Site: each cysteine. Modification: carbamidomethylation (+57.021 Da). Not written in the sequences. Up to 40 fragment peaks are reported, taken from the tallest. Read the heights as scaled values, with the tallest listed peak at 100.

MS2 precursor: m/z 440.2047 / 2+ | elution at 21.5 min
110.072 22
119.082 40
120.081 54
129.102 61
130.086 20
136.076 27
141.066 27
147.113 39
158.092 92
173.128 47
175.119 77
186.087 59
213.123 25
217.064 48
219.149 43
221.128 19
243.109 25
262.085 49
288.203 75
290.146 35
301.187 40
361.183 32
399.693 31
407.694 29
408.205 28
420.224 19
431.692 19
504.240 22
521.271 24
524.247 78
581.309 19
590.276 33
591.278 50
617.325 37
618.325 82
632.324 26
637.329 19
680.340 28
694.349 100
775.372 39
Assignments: y1 = 147.11; y3 = 420.22; y4 = 521.27; y5 = 618.33; b2 = 262.09; y1-H2O = 129.10; y1-NH3 = 130.09; y4-NH3 = 504.24; precursor-CH4SO++ = 408.21; precursor-NH3++ = 431.69
Proposed peptide: M(+15.99)NPTSWK
Estimated probability: 0.99
Other possibilities: none
Theoretical neutral mass: 878.3956 Da; Mass error: -0.9 ppm; Intensity explained: 22%; Backbone bonds with an ion: 4 of 6; Protein's organism: Phaffia rhodozyma
Apparently also in the isolation window: NAGLYGER, charge 2, m/z 440.22; its peaks: y1 = 175.12; b2 = 186.09; b3 = 243.11; y3 = 361.18; y4 = 524.25; y5 = 637.33; y6 = 694.35

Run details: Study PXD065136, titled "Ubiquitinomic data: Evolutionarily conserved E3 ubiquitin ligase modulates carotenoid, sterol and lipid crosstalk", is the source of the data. The sample derives from Phaffia rhodozyma. Recorded for this sample: strain: CBS 6938; material: cells; time: 12 h culture; extract: K-ε-GG ubiquitin remnant peptide enrichment. Proteins were digested with trypsin. Instrument = Q Exactive HF-X; fragmentation = HCD.